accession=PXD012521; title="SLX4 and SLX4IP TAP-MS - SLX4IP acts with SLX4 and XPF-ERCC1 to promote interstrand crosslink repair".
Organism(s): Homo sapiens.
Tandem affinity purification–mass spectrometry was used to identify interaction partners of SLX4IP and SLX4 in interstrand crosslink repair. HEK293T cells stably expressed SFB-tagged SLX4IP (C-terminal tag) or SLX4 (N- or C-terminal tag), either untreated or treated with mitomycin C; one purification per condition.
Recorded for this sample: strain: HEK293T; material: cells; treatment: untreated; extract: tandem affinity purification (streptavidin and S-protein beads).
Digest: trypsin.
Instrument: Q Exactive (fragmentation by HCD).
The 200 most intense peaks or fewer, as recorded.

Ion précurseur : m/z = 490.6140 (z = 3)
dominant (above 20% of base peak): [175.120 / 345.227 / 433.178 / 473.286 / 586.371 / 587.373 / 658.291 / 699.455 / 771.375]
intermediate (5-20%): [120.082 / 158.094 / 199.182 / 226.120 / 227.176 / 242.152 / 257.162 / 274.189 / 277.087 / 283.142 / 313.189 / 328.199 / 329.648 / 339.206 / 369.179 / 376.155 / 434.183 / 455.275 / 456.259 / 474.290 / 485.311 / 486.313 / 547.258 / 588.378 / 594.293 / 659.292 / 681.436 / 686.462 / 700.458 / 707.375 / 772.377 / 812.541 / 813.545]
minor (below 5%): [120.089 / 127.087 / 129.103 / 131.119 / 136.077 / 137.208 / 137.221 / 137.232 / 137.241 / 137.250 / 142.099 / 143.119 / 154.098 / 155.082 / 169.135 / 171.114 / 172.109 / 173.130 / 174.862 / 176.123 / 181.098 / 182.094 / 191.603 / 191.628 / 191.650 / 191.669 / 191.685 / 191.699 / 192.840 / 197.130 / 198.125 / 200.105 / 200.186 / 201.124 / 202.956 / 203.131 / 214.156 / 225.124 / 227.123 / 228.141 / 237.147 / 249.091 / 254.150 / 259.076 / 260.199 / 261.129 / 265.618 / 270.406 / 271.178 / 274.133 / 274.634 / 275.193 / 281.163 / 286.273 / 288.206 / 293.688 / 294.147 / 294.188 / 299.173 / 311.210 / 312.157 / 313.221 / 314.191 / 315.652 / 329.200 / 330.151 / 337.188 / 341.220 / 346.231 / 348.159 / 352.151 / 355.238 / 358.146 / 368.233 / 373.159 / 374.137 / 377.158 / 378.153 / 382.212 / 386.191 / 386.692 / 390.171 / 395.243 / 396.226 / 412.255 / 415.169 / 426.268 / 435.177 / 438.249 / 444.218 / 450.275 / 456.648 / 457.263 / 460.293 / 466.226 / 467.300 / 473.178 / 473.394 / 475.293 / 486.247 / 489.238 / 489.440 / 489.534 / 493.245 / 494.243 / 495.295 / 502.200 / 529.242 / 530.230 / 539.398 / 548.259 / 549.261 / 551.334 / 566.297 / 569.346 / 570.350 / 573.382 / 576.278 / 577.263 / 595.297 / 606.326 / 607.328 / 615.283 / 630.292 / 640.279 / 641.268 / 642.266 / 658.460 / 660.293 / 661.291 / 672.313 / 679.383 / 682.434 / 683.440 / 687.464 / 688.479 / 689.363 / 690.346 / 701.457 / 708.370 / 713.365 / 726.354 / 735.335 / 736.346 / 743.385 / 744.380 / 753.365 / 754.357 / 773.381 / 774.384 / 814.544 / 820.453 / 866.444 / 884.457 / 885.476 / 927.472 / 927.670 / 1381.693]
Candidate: M[+15.9949]EVGPQLLLQAVR (prob. 99%)
PTMs: oxidation on M1; Calculated monoisotopic mass: 1468.8072 Da; Precursor error: +8.8 ppm; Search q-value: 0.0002; Protein: Structure-specific endonuclease subunit SLX4 (SLX4, Q8IY92); Order not shown by the fragments: M1-E2
Ions assigned:
y1 +R	175.12
y2 +V	274.19
y3 +A	345.23
y4 +Q	473.29
y4^2+	237.15
y5 +L	586.37
y5^2+	293.69
y6 +L	699.46
y7 +L	812.54
b2 +M[+15.9949]E	277.09
b3 +V	376.16
b4 +G	433.18
b5 +P	530.23
b6 +Q	658.29
b7 +L	771.38
b8 +L	884.46
y1-NH3	158.09
y2-NH3	257.16
y3-NH3	328.20
y4-H2O	455.28
y4-NH3	456.26
y5-NH3	569.35
b2-H2O	259.08
b3-CH4SO	312.16
b3-H2O	358.15
b4-CH4SO	369.18
b4-H2O	415.17
b6-CH4SO	594.29
b6-H2O	640.28
b6-NH3	641.27
b7-CH4SO	707.38
b7-H2O	753.37
b8-H2O	866.44
a2	249.09
a3	348.16
a6	630.29
a7	743.39
int(GP-CO)	127.09
int(AV-CO)	143.12
int(GP)	155.08
int(AV)	171.11
int(QA-CO)	172.11
int(PQ-CO)	198.13
int(LL-CO)	199.18
int(QA)	200.11
int(QL-CO)	214.16
int(PQ)	226.12
int(LL)	227.18
int(QL)	242.15
int(VGP)	254.15
int(GPQ)	283.14
int(QAV)	299.17
int(LQA)	313.19
int(PQL)	339.21
int(QLL)	355.24
int(VGPQ)	382.21
int(GPQL)	396.23
int(LQAV)	412.26
y1 iso1	176.12
int(LL-CO) iso1	200.19
int(PQ) iso1	227.12
y2 iso1	275.19
int(LQA) iso1	314.19
y3-NH3 iso1	329.20
y3 iso1	346.23
b3 iso1	377.16
b4 iso1	434.18
y4-NH3 iso1	457.26
y4 iso1	474.29
y4 iso2	475.29
y5-NH3 iso1	570.35
y5 iso1	587.37
y5 iso2	588.38
b6-CH4SO iso1	595.30
b6-NH3 iso1	642.27
b6 iso1	659.29
b6 iso2	660.29
b6 iso3	661.29
y6 iso1	700.46
y6 iso2	701.46
b7 iso1	772.38
b7 iso2	773.38
b7 iso3	774.38
y7 iso1	813.55
y7 iso2	814.54